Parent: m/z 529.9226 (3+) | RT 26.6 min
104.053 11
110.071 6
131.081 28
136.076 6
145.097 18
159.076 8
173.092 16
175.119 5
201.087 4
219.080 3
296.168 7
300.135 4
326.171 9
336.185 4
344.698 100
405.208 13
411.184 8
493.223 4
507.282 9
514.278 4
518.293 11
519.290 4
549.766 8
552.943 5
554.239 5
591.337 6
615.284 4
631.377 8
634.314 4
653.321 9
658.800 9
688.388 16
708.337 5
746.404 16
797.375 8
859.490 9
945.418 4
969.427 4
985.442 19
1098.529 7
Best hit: TAVSMLGMYDDRTK (prob. 99%)
Modified residues: none
Elemental formula: C66H110N18O23S2
Monoisotopic mass: 1586.7433 Da
Error: +1.7 ppm
Backbone bonds with an ion: 8 of 13
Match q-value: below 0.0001
Precursor neutral mass: 1586.746 Da
Peak identities: {"104.053": "imm. M", "136.076": "imm. Y", "145.097": "a2", "173.092": "b2", "493.223": "y8²⁺", "519.290": "y4", "549.766": "y9²⁺", "615.284": "y10²⁺", "634.314": "y5", "658.800": "y11²⁺", "708.337": "y12²⁺", "797.375": "y6", "985.442": "y8", "1098.529": "y9"}

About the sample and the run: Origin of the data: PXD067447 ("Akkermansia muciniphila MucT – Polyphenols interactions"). Species of origin: Akkermansia muciniphila ATCC BAA-835. Conditions of this sample: strain: MucT (ATCC BAA-835); material: cells; medium: basal medium; treatment: vehicle control; time: 21 h. Proteolytic enzyme: trypsin. Instrument and fragmentation method: Orbitrap Exploris 480, HCD.